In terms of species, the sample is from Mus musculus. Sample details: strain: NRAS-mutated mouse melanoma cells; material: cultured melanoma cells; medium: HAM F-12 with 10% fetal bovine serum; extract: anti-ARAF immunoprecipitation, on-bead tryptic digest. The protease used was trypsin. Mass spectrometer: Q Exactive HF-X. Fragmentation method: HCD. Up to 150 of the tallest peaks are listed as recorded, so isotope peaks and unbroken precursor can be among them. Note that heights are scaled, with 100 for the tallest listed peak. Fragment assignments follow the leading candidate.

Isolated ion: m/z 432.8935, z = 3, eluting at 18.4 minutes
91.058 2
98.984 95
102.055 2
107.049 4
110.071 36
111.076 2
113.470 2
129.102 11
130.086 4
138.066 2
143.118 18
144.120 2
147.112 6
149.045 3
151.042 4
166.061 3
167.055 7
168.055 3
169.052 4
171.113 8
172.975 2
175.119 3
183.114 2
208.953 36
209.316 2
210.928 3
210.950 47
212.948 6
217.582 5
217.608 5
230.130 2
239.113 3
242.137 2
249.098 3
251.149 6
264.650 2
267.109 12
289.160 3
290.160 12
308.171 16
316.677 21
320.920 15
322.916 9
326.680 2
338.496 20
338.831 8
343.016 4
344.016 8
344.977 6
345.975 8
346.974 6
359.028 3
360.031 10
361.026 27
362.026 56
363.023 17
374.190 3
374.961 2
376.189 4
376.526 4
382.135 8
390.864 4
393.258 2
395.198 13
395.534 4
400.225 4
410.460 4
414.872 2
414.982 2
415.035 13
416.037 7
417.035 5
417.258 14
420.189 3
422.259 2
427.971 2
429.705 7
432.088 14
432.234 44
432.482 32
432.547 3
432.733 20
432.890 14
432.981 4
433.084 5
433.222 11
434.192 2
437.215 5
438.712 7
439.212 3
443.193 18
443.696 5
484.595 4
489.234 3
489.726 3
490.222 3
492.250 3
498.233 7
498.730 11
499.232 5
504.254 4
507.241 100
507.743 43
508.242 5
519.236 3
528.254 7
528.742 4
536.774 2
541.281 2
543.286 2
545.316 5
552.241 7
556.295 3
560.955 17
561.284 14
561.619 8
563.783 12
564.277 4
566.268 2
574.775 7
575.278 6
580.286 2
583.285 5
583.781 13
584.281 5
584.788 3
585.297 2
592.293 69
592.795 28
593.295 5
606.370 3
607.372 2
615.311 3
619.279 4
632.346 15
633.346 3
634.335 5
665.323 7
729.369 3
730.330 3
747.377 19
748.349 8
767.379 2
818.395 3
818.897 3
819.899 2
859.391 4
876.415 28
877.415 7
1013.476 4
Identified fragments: 147.112: y1 +K, 417.258: y3 +NR, 545.316: y4 +Q, 632.346: y5 +S, 316.677: y5++, 747.377: y6 +D, 374.190: y6++, 876.415: y7 +E, 438.712: y7++, 1013.476: y8 +H, 507.241: y8++, 338.496: y8+++, 563.783: y9++ +I, 376.189: y9+++, 592.293: y10++ +G, 395.198: y10+++, 171.113: b2 +LG, 665.323: b6, 129.102: y1-H2O, 130.086: y1-NH3, 400.225: y3-NH3, 264.650: y4-NH3++, 729.369: y6-H2O, 859.391: y7-NH3, 429.705: y7-H2O++, 498.233: y8-H2O++, 498.730: y8-NH3++, 583.285: y10-H2O++, 583.781: y10-NH3++, 143.118: a2, 432.890: precursor+++, 308.171: internal-GIH, 382.135: internal-HED, 437.215: internal-GIHE, 102.055: imm E, 110.071: imm H, 111.076: imm H isotope, 144.120: a2 isotope, 338.831: y8+++ isotope, 376.526: y9+++ isotope, 395.534: y10+++ isotope, 433.222: precursor+++ isotope, 439.212: y7++ isotope, 499.232: y8-NH3++ isotope, 507.743: y8++ isotope, 508.242: y8++ 2nd isotope, 584.281: y10-NH3++ isotope, 584.788: y10-NH3++ 2nd isotope, 592.795: y10++ isotope, 593.295: y10++ 2nd isotope, 633.346: y5 isotope, 877.415: y7 isotope
Peptide candidates: {"LGIHEDSQNRK": "99%"}
Chemical formula: C53H89N19O19
Mass error: +0.4 ppm
Bonds covered: 9 of 10
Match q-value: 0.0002
From protein: Heat shock protein HSP 90-alpha (Hsp90aa1, P07901)
Protein positions: 448-458
Organism: Mus musculus